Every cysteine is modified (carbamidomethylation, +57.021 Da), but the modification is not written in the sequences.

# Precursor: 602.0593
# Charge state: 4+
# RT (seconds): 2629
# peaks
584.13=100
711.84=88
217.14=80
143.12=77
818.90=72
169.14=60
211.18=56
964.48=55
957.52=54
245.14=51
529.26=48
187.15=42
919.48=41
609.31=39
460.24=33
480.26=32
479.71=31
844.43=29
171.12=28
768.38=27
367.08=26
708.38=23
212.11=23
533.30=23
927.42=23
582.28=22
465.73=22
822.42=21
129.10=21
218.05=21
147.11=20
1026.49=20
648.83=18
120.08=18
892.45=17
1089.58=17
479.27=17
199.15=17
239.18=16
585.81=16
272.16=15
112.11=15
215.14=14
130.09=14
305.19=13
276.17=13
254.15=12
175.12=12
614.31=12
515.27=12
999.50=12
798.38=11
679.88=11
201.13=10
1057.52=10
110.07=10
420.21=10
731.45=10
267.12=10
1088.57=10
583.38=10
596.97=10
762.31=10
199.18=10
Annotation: y1 at 175.12; y4 at 480.26; y5 at 609.31; y6 at 708.38; y7 at 822.42; y8 at 919.48; y8^2 at 460.24; b6 at 762.31; b9 at 1057.52; b9^2 at 529.26; b10^2 at 585.81; b11^2 at 614.31; b12-18^2 at 648.83; imm. H at 110.07; imm. F at 120.08
Hits:
* AQHHQCPVVLGSATPNVESFAR | 99%
Mods: only the fixed ones; Monoisotopic mass: 2404.1706 Da; Precursor mass error: +15.6 ppm; Intensity explained: 20%; Bond coverage: 10 of 21; Precursor neutral mass: 2404.208 Da; Stretches of unproven order: A1-C6, P7-V9, S12-T14, S19-A21
Apparently also in the isolation window: GITISTAHVEYETETR (3+, m/z 602.98): b2 at 171.12; b3 at 272.16; y2 at 276.17; y6 at 798.38; y7 at 927.42; y8 at 1026.49

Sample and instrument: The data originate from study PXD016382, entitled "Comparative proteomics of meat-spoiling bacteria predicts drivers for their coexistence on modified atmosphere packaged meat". Recorded for this sample: material: bacterial cells; medium: meat simulation medium; time: exponential growth phase. Proteins were proteolysed with trypsin. These are HCD spectra acquired on Q Exactive HF-X.